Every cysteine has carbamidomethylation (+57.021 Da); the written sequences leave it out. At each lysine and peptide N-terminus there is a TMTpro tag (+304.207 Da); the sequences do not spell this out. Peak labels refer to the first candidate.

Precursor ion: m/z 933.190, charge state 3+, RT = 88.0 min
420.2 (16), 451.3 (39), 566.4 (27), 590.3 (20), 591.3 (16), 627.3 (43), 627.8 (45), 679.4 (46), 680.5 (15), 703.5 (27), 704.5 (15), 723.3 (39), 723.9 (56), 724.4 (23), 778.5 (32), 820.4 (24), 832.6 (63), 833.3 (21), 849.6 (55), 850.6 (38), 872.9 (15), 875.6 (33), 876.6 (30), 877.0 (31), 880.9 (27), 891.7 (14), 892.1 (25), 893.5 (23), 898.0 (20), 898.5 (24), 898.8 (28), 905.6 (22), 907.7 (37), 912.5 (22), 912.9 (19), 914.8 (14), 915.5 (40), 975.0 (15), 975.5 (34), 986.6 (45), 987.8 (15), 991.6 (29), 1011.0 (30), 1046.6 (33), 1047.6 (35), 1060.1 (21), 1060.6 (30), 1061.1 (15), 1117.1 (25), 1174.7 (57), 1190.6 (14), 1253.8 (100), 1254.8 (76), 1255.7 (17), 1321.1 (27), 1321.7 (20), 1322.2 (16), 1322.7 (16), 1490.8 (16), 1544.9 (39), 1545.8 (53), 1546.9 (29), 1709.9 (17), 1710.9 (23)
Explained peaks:
| m/z | ion |
|---|---|
| 451.3 | y(1) |
| 566.4 | y(2) |
| 679.4 | y(3) |
| 778.5 | y(4) |
| 849.6 | y(5) |
| 986.6 | y(6) |
| 1253.8 | y(9) |
| 627.3 | y(9) 2+ |
| 420.2 | b(1) |
| 590.3 | b(3) |
| 703.5 | b(4) |
| 832.6 | b(5) |
| 1046.6 | b(7) |
| 723.9 | b(11) 2+ |
| 1544.9 | b(12) |
| 975.0 | b(16) 2+ |
| 1011.0 | b(17) 2+ |
| 1060.1 | b(18) 2+ |
| 1117.1 | b(19) 2+ |
| 680.5 | y(3) isotope |
| 704.5 | b(4) isotope |
| 850.6 | y(5) isotope |
| 987.8 | y(6) isotope |
| 1254.8 | y(9) isotope |
Assignment: DAVIEVDGENVVPAVHAVLDK
Posterior probability: 99%
Matched intensity: 46% | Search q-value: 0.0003 | Source protein: Glucose-6-phosphate isomerase (pgi, A0A291Q622) | Taxon: Streptomyces formicae | Measured neutral mass: 2796.548 Da | Residues whose order the peaks leave open: A2-V3, V6-D7, G8-V11, P13-V15

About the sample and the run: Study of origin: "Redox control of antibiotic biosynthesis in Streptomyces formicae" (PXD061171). Material from Streptomyces formicae was analysed. The sample: material: whole-cell biomass; medium: SFM agar; time: 5 days growth. Enzymatic digestion was performed using trypsin. Data were collected with CID fragmentation on Orbitrap Eclipse. Fragment masses are of low resolution, good to about 0.5 m/z.